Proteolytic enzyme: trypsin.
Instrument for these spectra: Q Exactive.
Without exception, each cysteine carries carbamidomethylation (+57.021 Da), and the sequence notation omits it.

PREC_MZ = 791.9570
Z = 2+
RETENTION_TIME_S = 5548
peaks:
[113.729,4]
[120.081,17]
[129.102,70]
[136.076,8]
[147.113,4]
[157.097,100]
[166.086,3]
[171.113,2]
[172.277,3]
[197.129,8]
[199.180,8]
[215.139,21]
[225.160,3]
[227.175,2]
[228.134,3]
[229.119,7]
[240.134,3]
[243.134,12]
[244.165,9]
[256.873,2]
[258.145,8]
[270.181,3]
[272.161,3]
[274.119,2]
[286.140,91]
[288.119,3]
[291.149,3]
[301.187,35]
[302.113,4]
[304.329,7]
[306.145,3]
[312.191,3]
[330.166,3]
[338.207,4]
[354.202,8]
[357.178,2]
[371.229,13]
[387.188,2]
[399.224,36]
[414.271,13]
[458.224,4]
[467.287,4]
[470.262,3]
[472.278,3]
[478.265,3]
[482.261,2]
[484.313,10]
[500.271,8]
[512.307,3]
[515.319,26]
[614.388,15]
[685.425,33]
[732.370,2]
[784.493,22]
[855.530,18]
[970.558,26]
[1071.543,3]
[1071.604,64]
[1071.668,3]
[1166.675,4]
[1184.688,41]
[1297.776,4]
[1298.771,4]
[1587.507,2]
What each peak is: 147.11: y1; 244.17: y2; 301.19: y3; 414.27: y4; 515.32: y5; 614.39: y6; 685.43: y7; 784.49: y8; 855.53: y9; 970.56: y10; 1071.60: y11; 1184.69: y12; 1297.78: y13; 157.10: b2; 286.14: b3; 399.22: b4; 512.31: b5; 1166.68: y12-H2O; 129.10: a2; 258.15: a3; 371.23: a4; 484.31: a5; 171.11: int(AV); 197.13: int(LT-H2O); 199.18: int(IL-CO); 215.14: int(LT); 227.18: int(IL); 229.12: int(VE); 243.13: int(EI); 270.18: int(VAV); 272.16: int(AVT); 288.12: int(TDA); 330.17: int(LTD); 357.18: int(DAVA); 387.19: int(TDAV); 1298.77: y13 isotope
Best hit: GVEILTDAVAVTLGPK (99%)
Modified residues: none
Formula: C71H123N17O23
Calculated mass: 1581.8978 Da
Mass error: +1.1 ppm
Share of listed intensity explained: 86%
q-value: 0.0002
Observed mass: 1581.899 Da
Order not fixed by the main ion series: G1-V2